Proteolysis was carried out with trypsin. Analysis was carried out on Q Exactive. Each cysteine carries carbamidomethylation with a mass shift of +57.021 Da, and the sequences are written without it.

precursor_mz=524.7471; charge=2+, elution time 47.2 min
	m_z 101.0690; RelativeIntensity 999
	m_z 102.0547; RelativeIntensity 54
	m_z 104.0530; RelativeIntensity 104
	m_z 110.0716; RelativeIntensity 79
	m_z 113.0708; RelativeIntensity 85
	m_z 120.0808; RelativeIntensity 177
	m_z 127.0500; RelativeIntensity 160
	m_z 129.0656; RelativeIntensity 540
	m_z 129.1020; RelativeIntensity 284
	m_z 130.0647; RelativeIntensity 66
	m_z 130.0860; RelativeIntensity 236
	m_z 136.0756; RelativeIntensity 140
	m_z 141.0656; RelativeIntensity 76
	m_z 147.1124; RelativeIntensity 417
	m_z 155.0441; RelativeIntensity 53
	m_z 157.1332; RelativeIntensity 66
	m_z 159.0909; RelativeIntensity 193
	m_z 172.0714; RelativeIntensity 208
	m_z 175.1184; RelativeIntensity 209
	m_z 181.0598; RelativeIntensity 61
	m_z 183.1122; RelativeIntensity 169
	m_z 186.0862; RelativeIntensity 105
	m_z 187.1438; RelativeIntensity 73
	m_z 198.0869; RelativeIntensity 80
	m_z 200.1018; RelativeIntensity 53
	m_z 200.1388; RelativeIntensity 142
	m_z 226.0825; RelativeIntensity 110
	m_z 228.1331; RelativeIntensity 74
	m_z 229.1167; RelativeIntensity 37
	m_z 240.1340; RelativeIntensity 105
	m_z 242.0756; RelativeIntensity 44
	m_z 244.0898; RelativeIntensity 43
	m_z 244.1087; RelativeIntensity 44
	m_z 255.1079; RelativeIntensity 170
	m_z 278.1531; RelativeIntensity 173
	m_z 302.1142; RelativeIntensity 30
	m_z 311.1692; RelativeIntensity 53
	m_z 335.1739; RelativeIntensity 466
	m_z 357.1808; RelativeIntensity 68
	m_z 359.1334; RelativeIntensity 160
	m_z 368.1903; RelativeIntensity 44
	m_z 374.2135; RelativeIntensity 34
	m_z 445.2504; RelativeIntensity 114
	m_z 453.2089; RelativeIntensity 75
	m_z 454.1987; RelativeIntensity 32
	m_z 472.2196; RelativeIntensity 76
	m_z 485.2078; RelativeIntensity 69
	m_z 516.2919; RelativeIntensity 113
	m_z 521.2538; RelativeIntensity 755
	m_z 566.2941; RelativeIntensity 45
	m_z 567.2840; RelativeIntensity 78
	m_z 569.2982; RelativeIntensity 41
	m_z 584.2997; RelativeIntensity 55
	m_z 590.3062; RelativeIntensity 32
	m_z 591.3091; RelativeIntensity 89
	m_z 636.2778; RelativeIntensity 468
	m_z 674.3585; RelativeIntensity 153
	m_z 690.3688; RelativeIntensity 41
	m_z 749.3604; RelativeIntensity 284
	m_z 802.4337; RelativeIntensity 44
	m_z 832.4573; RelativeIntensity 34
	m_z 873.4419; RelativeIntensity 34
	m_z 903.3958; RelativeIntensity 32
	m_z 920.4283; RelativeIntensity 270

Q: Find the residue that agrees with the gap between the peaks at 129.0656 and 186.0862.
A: They sit 57.0206 apart, and that matches glycine (G) (residue mass 57.0215).

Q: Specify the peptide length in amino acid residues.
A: 10 amino acid residues.

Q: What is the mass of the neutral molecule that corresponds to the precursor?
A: M = (m/z − 1.00728) × 2 = 1047.480 Da.

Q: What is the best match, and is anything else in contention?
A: GAGNLDWGMK
Confidence: secure

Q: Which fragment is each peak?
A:
101.0690,a2
104.0530,imm. M
129.0656,b2
129.1020,y1-H2O
130.0860,y1-NH3
147.1124,y1
159.0909,imm. W
172.0714,internal GN
186.0862,b3
229.1167,internal LD
244.1087,internal WG
278.1531,y2
302.1142,internal DW
335.1739,y3
359.1334,internal DWG
472.2196,internal LDWG
521.2538,y4
636.2778,y5
749.3604,y6
903.3958,y8-NH3
920.4283,y8
Probable co-eluting peptide: QVENLIAQGTAAAQR/3 at m/z 523.95, with y1 175.1184, b2 228.1331, y3 374.2135, y4 445.2504, b5 584.2997, y7 674.3585